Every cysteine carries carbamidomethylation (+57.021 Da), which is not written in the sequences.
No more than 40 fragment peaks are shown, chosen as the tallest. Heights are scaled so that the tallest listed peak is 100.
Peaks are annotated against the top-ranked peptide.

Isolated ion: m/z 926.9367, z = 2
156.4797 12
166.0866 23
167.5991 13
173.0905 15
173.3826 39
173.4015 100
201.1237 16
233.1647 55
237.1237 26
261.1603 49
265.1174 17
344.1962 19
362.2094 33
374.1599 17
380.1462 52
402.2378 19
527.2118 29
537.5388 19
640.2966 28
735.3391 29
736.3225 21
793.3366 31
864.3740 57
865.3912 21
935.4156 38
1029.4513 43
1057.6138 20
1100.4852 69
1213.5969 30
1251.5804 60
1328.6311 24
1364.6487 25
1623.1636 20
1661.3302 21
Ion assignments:
166.0866 → y1 +F
237.1237 → y2 +A
1029.4513 → y9
1100.4852 → y10 +A
1213.5969 → y11 +I
261.1603 → b2 +IF
362.2094 → b3 +T
640.2966 → b5 +YD
344.1962 → b3-H2O
735.3391 → b13-H2O²⁺
233.1647 → a2
380.1462 → int. TYD
527.2118 → int. FTYD
Top hit: IFTYDIAGGKYEEEAF
Conf.: highly likely, 90%
Competing matches: none
Elemental formula: C87H121N17O28 | Monoisotopic mass: 1851.8567 Da | Precursor error: +1.2 ppm | Bond coverage: 7 of 15 | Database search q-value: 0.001 | Protein's organism: Ferrimicrobium acidiphilum | Observed mass: 1851.859 Da

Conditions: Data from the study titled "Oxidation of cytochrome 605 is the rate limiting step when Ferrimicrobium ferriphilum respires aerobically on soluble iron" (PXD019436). Sample: Ferrimicrobium acidiphilum DSM 19497. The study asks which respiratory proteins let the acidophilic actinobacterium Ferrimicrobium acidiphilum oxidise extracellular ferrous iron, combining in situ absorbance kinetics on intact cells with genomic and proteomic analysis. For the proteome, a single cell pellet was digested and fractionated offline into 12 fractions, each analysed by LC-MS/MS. The peptides come from proteins digested with trypsin. The measurements used Orbitrap Fusion as the mass spectrometer and HCD for fragmentation.